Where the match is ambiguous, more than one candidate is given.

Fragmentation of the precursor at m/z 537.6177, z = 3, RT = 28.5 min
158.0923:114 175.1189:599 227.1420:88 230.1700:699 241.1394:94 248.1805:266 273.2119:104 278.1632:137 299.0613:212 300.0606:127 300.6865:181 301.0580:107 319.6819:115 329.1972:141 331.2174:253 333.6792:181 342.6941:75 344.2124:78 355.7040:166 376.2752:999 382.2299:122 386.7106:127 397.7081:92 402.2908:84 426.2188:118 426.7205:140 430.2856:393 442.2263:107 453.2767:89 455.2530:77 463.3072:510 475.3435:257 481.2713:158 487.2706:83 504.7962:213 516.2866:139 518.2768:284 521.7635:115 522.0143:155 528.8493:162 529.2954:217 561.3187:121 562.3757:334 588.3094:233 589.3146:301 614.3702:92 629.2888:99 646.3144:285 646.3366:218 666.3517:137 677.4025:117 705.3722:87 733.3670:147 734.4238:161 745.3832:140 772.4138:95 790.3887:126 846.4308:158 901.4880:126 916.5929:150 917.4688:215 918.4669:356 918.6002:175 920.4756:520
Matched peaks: 376.2752 y1; 475.3435 y2; 562.3757 y3; 677.4025 y4; 734.4238 y5; 518.2768 b4; 589.3146 b5; 646.3366 b6; 733.3670 b7; 790.3887 b8; 561.3187 a5; 705.3722 a7; 230.1700 tag ion
Peptide call: [TMT6plex]-SSGGAGSGSGDSVK[TMT6plex] [99%]
PTMs: a TMT 6/10/11-plex tag on the N-terminus and a TMT 6/10/11-plex tag on K14; Molecular formula: C59[13C]8H113N17[15N]2O26; Theoretical neutral mass: 1609.8313 Da; Precursor mass error: -0.0 ppm; Cleavages seen: 10 of 13; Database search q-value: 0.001; Source protein: Chromosomal protein D1 (D1, P22058); Residues: 101-114; Measured neutral mass: 1609.831 Da

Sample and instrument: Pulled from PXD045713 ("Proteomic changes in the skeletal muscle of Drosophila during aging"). The sample was prepared from Drosophila melanogaster. Sample conditions: run type: fraction series; strain: w1118; material: thorax (skeletal muscle), male; mixed conditions: age 1 week and 8 weeks; fraction: 7. The protein sample was treated with trypsin for digestion. Instrument = Orbitrap Fusion; fragmentation = HCD.